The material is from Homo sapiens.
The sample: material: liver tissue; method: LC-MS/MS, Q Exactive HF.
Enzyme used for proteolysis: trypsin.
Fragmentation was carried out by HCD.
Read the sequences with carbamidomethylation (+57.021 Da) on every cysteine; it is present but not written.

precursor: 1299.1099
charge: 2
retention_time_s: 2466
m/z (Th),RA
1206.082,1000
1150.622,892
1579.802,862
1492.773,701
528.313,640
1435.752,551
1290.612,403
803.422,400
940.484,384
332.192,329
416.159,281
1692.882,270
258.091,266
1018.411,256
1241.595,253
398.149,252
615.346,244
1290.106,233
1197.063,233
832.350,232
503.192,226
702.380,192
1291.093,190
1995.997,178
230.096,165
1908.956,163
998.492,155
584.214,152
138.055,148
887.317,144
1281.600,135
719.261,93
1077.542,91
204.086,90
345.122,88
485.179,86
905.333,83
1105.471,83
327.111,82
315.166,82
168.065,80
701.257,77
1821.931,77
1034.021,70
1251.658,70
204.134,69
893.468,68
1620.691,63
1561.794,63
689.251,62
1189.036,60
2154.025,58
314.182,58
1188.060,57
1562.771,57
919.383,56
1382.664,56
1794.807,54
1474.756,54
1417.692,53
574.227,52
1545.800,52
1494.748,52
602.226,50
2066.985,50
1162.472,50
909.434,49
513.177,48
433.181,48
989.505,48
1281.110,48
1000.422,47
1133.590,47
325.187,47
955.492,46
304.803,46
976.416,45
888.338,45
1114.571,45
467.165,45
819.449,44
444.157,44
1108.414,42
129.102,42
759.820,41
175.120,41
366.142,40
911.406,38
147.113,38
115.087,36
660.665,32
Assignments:
1206.082	y24²⁺
1150.622	y11
1579.802	y16
1492.773	y15
528.313	y5
1435.752	y14
1290.612	precursor-NH3²⁺
803.422	y8
940.484	y9
332.192	y3
416.159	a4
1692.882	y17
258.091	int PC
1018.411	b10
1241.595	y25²⁺
615.346	y6
1290.106	precursor-H2O²⁺
1197.063	y24-H2O²⁺
503.192	int PCSAS
702.380	y7
1995.997	y20
230.096	int PC-CO
1908.956	y19
998.492	y20²⁺
584.214	b6-H2O
887.317	b9-H2O
1077.542	y22²⁺
345.122	int PCS
905.333	b9
327.111	int PCS-H2O
315.166	y3-NH3
1821.931	y18
1034.021	y21²⁺
1251.658	y12
204.134	y2
1561.794	y16-H2O
689.251	b7
1189.036	b24-NH3²⁺
314.182	y3-H2O
1562.771	y16-NH3
1794.807	b18
1474.756	y15-H2O
574.227	a6
602.226	b6
1162.472	b12
513.177	b5-H2O
989.505	y20-H2O²⁺
1000.422	b10-H2O
1133.590	y11-NH3
325.187	int PVQ
444.157	b4
129.102	y1-H2O
147.113	y1
Best match: DAPCSASSELSGPSTPLHTSSPVQGK
Conf.: 0.99
Mods: only the fixed ones
Chemical formula: C107H173N31O42S
Mass error: -0.9 ppm
From protein: Tensin-2 (TNS2, Q63HR2)
Position in protein: 896-921
Species: Homo sapiens
Precursor neutral mass: 2596.205 Da